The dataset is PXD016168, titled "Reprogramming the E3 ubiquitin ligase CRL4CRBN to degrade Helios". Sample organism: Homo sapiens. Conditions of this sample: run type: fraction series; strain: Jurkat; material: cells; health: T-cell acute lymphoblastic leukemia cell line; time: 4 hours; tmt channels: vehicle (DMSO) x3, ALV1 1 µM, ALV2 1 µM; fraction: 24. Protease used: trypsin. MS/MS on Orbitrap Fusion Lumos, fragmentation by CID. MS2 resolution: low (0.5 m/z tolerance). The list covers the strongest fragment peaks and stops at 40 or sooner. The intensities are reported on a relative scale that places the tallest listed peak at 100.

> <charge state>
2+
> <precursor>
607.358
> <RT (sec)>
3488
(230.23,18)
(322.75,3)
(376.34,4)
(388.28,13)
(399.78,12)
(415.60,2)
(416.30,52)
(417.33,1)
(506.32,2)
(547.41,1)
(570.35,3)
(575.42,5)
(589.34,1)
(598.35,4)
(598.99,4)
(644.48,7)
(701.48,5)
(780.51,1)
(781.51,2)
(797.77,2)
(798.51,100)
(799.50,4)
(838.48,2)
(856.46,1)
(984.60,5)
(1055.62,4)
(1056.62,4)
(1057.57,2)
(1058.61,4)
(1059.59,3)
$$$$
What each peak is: 376.34 is y1+, 547.41 is y3+, 644.48 is y4+, 322.75 is y4++, 701.48 is y5+, 798.51 is y6+, 399.78 is y6++, 416.30 is b1+, 570.35 is b3+, 838.48 is b6+, 781.51 is y6-NH3+, 388.28 is a1+, 598.35 is prec-H2O++, 417.33 is b1+ 13C, 799.50 is y6+ 13C
Sequence: [+229.1629]-WPGPGNK[+229.1629], probability 0.98
Molecular formula: C51[13C]8H90N12[15N]2O13; Monoisotopic mass: 1212.7021 Da; Share of listed intensity explained: 79%; Cleavages seen: 5 of 6; Species: Homo sapiens; Precursor neutral mass: 1212.701 Da; Residues the ladder does not order: G5-N6